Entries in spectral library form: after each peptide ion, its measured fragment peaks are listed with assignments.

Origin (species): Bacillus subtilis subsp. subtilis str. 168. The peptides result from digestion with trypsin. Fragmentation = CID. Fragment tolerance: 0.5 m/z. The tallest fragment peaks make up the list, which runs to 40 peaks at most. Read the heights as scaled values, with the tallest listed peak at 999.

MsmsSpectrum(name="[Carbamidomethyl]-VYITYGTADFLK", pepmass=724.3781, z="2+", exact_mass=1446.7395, productMz=np.array([292.20, 320.19, 433.31, 490.30, 516.39, 522.38, 534.34, 586.74, 593.36, 637.18, 646.06, 646.77, 678.75, 679.47, 688.58, 694.44, 697.71, 706.60, 707.42, 712.10, 715.30, 751.46, 810.54, 833.55, 908.45, 914.56, 920.51, 928.21, 941.72, 952.59, 953.60, 963.43, 970.97, 978.90, 997.65, 1015.57, 1065.49, 1128.63, 1185.81, 1291.75]), rel=np.array([65, 46, 46, 12, 28, 14, 36, 13, 19, 19, 999, 14, 19, 56, 24, 30, 15, 28, 18, 16, 82, 105, 12, 18, 14, 68, 16, 25, 14, 31, 14, 14, 22, 17, 15, 161, 13, 151, 12, 22]), label=["a2", "b2", "b3", "", "b4-H2O", "y4", "b4", "", "y5", "", "y11++", "", "", "b5-H2O", "", "y6", "", "", "", "", "prec-H2O++", "y7", "", "", "", "y8", "", "", "", "", "", "", "", "", "", "y9", "", "y10", "", "y11"])
Match confidence: 85%